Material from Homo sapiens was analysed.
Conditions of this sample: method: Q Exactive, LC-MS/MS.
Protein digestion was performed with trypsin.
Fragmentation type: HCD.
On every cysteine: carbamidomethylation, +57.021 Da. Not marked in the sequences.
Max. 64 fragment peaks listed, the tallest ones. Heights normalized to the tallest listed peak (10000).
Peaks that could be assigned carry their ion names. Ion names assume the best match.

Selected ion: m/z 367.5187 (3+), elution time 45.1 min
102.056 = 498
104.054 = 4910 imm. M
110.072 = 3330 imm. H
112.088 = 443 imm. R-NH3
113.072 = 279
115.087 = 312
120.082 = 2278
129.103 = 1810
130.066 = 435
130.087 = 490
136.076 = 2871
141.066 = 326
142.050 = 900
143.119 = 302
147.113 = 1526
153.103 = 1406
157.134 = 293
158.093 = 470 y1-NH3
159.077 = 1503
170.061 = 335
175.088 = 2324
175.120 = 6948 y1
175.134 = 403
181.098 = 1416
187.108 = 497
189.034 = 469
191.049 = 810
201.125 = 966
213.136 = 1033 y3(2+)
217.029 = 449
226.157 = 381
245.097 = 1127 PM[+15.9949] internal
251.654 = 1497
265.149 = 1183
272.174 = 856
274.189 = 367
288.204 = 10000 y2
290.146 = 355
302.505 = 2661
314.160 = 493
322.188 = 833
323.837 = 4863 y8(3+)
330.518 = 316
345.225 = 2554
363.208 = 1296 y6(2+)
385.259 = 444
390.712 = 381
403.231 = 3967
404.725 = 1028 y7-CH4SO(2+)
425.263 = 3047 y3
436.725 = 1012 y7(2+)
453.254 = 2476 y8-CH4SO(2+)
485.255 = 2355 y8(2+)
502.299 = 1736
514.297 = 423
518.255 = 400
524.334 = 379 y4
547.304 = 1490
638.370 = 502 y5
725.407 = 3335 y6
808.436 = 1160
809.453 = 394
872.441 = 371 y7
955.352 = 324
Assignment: MPM[+15.9949]SNVHLR
Reliability: confident
Alternative assignments: none found
Modified residues: oxidation on M3; Precursor mass error: +6.9 ppm; Share of listed intensity explained: 52%; Bond coverage: 8 of 8; Protein's organism: Homo sapiens; Stretches of unproven order: none